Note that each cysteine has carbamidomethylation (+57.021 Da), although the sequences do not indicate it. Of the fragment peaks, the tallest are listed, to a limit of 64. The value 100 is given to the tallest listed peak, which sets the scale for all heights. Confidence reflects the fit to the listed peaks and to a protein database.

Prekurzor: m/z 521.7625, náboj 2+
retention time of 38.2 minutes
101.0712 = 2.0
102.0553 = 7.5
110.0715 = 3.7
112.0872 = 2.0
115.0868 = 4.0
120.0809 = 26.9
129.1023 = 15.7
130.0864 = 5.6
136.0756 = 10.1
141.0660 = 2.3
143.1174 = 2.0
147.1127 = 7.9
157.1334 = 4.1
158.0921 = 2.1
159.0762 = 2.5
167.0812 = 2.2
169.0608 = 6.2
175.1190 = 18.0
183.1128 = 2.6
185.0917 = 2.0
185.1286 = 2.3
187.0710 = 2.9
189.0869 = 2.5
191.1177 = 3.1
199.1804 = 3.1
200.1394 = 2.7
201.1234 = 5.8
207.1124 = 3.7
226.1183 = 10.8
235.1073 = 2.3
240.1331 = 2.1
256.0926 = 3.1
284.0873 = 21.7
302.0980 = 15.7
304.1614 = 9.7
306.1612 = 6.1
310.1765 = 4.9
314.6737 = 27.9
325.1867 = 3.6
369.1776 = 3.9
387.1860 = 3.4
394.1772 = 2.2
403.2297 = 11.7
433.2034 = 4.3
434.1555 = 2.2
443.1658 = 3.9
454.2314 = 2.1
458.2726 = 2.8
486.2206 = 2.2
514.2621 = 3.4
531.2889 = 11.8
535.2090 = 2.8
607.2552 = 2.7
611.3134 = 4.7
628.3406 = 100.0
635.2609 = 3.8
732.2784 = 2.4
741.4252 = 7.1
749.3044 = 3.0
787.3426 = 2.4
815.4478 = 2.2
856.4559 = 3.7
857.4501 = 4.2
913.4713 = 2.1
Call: EGDLPQVER
Estimated confidence: 99%
Modified residues: none; Matched intensity: 62%; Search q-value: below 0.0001; From protein: Conserved oligomeric Golgi complex subunit 4 (COG4, Q9H9E3); Neutral mass: 1041.510 Da
Marked peaks: imm. Q 101.0712 | a(1) 102.0553 | imm. R-NH3 112.0872 | y(1)-NH3 158.0921 | a(2) 159.0762 | b(2)-H2O 169.0608 | y(1) 175.1190 | b(2) 187.0710 | internal PQ 226.1183 | b(3)-H2O 284.0873 | b(3) 302.0980 | y(2) 304.1614 | y(5)-NH3++ 306.1612 | y(5)++ 314.6737 | internal PQV 325.1867 | y(3) 403.2297 | internal DLPQ 454.2314 | y(4)-NH3 514.2621 | y(4) 531.2889 | y(5)-NH3 611.3134 | y(5) 628.3406 | y(6) 741.4252 | y(7) 856.4559 | y(8) 913.4713

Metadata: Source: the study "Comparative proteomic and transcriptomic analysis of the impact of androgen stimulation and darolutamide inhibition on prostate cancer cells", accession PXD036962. Biological source: Homo sapiens. Sample conditions: strain: VCaP; material: prostate cancer cell line. The proteins were cleaved with trypsin. MS/MS on Q Exactive Plus, fragmentation by HCD.